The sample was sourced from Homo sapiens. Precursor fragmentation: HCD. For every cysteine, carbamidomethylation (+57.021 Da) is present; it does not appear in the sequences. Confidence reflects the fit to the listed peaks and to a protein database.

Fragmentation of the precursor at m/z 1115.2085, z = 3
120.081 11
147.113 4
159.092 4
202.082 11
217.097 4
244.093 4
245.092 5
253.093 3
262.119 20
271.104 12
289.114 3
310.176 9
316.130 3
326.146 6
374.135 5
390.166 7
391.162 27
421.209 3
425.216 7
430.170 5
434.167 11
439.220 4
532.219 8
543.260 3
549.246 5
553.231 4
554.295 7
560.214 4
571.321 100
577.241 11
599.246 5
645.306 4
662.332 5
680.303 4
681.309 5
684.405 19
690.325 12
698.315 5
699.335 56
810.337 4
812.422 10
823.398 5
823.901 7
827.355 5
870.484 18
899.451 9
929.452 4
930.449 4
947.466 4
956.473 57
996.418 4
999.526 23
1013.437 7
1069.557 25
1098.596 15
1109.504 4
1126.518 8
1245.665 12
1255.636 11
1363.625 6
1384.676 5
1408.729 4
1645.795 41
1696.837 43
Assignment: MKEVDEQM[+15.9949]LAIQSKNSSYFVEWIPNNVK
Match confidence: 45%
Runners-up: M[+15.9949]KEVDEQMLAIQSKNSSYFVEWIPNNVK (45%)
Peak identities (first sequence): {"120.081": "Imm-F", "147.113": "y1", "159.092": "Imm-W", "202.082": "internal NS", "271.104": "internal NSS-H2O", "289.114": "internal NSS", "316.130": "internal EW", "326.146": "internal PNN", "425.216": "internal PNNV", "554.295": "y5-NH3", "571.321": "y5", "684.405": "y6", "870.484": "y7", "999.526": "y8", "1098.596": "y9", "1245.665": "y10", "1408.729": "y11", "1696.837": "y14"}